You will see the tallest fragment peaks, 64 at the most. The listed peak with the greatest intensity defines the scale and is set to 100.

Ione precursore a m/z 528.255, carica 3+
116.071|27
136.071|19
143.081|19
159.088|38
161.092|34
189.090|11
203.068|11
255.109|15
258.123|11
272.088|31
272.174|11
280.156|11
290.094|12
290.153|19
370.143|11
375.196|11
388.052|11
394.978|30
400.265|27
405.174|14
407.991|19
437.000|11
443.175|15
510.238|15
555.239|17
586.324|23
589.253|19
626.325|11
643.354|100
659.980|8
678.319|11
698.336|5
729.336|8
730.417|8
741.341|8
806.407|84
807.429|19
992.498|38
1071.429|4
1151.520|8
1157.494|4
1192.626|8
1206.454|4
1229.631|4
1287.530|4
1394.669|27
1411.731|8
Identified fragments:
400.265 y3
586.324 y5
643.354 y6
806.407 y7
992.498 y8
1192.626 y10
1394.669 y12
189.090 b2
626.325 y6-NH3
161.092 a2
203.068 int SD
Top candidate: STSDSIWYGADRPK
Posterior probability: 0.99
PTMs: none
Chemical formula: C69H103N19O24
Matched intensity: 43%
Bonds covered: 7 of 13

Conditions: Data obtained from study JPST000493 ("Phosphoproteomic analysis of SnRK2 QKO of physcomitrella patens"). The sample: organism: Physcomitrella patens. enzyme=trypsin. Instrument for these spectra: TripleTOF 5600.